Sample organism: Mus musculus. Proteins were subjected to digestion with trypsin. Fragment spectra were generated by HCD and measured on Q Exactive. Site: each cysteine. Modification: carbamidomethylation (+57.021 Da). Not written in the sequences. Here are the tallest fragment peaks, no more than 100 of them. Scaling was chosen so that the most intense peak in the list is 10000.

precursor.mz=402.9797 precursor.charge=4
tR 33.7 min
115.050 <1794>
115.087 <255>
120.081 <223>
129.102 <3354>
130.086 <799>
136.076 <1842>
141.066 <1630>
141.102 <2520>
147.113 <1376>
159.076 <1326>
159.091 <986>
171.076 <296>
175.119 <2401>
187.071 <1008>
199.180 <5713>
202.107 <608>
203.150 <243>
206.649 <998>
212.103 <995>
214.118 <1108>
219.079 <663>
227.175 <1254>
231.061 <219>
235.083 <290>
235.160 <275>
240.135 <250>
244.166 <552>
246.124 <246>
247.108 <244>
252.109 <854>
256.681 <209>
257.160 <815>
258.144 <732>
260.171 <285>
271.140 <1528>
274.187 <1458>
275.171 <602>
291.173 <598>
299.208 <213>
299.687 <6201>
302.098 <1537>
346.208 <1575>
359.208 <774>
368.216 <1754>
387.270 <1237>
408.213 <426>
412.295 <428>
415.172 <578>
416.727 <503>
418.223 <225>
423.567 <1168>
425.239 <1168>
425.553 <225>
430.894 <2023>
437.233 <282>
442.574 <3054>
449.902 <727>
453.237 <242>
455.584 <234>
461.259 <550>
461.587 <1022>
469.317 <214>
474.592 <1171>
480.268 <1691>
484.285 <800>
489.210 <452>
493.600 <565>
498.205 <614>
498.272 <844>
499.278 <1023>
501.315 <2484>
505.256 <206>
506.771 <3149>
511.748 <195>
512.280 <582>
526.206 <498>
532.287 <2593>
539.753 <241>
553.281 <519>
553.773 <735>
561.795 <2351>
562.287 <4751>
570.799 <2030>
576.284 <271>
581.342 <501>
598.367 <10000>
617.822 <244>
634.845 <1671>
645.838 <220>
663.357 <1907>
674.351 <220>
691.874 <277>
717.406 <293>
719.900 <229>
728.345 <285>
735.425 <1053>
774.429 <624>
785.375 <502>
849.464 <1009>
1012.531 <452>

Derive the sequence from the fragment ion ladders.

In neutral form, the 4+ precursor at m/z 402.9797 has a mass of 1607.890 Da.

The y-ion series, read from the C-terminus, with a start of 19.018 (water plus a proton):
y1 175.119: +156.101 = R
y2 274.187: +99.068 = V
y3 387.270: +113.083 = L/I
y4 501.315: +114.045 = N
y5 598.367: +97.052 = P
y6 735.425: +137.058 = H
y7 849.464: +114.039 = N
y8 1012.531: +163.067 = Y
From the final y ion to the whole peptide (MH+): 596.37 = an open gap

b fragments, read from the N-terminus, starting with one proton (1.007):
b2 227.175: +226.168 = possibly L/I + L/I
b 469.317: +242.142 = a gap that could be E + L/I, or K + N

Across the two ladders, b 469.317 to the complement of y 1012.531: 128.06 = Q

So far the sequence reads [gap 226.168][gap 242.142]QYNHPNLVR, with masses in place of the unread parts. L = Leu or Ile.

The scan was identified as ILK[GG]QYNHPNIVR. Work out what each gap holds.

226.168 = IL (calculated 226.168)
242.142 = K[GG] (calculated 242.138)
Its calculated mass is 1607.890 Da, and the precursor gives 1607.890.

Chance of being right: 99%
Marked peaks: y1 = 175.12, y2 = 274.19, y3 = 387.27, y4 = 501.32, y5 = 598.37, y5++ = 299.69, y6 = 735.43, y6++ = 368.22, y7 = 849.46, y7++ = 425.24, y8 = 1012.53, y8++ = 506.77, y9++ = 570.80, y10++ = 691.87, y10+++ = 461.59, y11+++ = 499.28, b2 = 227.18, b3 = 469.32, b3++ = 235.16, b9+++ = 408.21, y2-NH3 = 257.16, y4-NH3 = 484.29, y5-NH3 = 581.34, y5-NH3++ = 291.17, y7-NH3++ = 416.73, y9-NH3++ = 562.29, a2 = 199.18, internal PN = 212.10, internal NH = 252.11, internal YNH = 415.17, immonium Y = 136.08